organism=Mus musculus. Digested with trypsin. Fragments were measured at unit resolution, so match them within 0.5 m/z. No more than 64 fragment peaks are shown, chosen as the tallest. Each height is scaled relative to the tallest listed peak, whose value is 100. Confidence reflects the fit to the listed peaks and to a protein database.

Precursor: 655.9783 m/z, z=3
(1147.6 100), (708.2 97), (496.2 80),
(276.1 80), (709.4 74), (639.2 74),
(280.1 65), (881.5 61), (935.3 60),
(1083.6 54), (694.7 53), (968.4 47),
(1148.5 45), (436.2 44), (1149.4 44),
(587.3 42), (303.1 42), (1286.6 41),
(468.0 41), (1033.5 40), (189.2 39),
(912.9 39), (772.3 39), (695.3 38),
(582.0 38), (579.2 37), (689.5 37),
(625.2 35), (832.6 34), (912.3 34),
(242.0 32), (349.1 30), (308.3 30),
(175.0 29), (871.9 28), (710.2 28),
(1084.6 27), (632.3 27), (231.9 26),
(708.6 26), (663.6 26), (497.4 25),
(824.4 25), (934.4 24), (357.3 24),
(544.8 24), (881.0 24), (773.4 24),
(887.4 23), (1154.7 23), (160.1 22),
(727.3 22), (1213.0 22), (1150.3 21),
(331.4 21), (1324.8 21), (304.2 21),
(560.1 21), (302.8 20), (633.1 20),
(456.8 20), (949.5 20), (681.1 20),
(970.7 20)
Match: AAC(+57.02)FQLKDFLM(+15.99)EFSSR (high, 99%)
Modifications: carbamidomethylation on C3 and oxidation on M11
Theoretical neutral mass: 1964.9125 Da
Mass error: +0.3 ppm
Matched intensity: 29%
Cleavages seen: 10 of 15
Stretches of unproven order: F4-Q5, L6-K7, F9-L10
Peak annotations: 1147.6 (y9), 496.2 (y4), 694.7 (y11++), 1148.5 (y9 isotope), 303.1 (b3), 468.0 (b8++), 772.3 (y6), 625.2 (y5), 832.6 (y13++), 912.3 (y14++), 349.1 (y3), 175.0 (y1), 497.4 (y4 isotope), 934.4 (b8), 773.4 (y6 isotope), 887.4 (b15-H2O++), 727.3 (b12-NH3++ or b12-H2O++)